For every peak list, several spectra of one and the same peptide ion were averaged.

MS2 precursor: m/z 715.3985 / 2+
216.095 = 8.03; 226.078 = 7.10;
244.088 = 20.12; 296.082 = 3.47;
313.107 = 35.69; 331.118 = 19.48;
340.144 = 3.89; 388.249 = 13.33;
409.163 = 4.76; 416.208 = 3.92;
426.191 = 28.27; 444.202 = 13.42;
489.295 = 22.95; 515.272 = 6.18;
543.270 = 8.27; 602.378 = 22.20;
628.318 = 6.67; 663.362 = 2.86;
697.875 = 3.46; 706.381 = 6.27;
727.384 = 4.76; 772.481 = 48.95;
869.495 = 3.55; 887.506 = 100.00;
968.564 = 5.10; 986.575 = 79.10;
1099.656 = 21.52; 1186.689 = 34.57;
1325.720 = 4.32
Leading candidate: NESLVDGLLTGALK (prob. 99%)
PTMs: none | Theoretical neutral mass: 1428.7824 Da | Cleavages seen: 8 of 13
Matched peaks: {"216.095": "a2", "226.078": "b2-H2O", "244.088": "b2", "313.107": "b3-H2O", "331.118": "b3", "388.249": "y4", "416.208": "a4", "426.191": "b4-H2O", "444.202": "b4", "489.295": "y5", "515.272": "a5", "543.270": "b5", "602.378": "y6", "706.381": "precursor-H2O 2+", "772.481": "y8", "869.495": "y9-H2O", "887.506": "y9", "968.564": "y10-H2O", "986.575": "y10", "1099.656": "y11", "1186.689": "y12"}

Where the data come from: This sample is of Zea mays origin. Ion dissociation was performed by CID.